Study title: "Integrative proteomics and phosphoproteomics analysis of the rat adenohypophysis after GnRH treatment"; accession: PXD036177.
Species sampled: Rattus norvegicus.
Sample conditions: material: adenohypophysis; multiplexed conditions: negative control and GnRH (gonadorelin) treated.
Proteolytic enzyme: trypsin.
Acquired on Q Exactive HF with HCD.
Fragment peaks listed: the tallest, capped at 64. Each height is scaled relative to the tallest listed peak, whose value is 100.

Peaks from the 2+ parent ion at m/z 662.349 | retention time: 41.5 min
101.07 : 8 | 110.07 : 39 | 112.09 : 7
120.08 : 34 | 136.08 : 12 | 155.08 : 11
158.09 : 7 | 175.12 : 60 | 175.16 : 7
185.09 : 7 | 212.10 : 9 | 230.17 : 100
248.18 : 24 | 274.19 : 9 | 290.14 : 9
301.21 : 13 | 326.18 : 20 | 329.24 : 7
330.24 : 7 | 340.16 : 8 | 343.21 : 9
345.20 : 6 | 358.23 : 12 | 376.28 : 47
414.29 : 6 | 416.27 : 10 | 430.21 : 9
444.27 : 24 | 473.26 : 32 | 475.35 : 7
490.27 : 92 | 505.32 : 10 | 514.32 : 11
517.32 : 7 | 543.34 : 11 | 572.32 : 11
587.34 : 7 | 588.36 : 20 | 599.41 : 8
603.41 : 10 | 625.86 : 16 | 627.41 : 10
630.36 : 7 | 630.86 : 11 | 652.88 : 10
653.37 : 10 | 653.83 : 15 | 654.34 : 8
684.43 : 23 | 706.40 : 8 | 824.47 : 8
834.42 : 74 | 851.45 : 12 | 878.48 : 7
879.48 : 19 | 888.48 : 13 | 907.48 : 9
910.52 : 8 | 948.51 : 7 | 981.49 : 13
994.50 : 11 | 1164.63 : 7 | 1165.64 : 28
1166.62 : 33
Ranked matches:
  (+229.16)-QDVFDFPAR (99%)
Modifications: a TMT 6/10/11-plex tag on the N-terminus; Molecular formula: C58[13C]4H91N14[15N]O17; Calculated mass: 1322.6822 Da; Intensity explained: 45%; Bond coverage: 6 of 8; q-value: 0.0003; Source protein: Nuclear pore membrane glycoprotein 210 (Nup210, P11654); Observed mass: 1322.683 Da; Order not shown by the fragments: F4-D5, P7-A8
Annotation:
mz,ion
101.07,imm(Q)
112.09,imm(R-NH3)
120.08,imm(F)
158.09,y1-NH3
175.12,y1
230.17,cleaved tag
326.18,y3-NH3
330.24,a1
343.21,y3
358.23,b1
473.26,b2
490.27,y4
572.32,b3
834.42,b5
851.45,y7
981.49,b6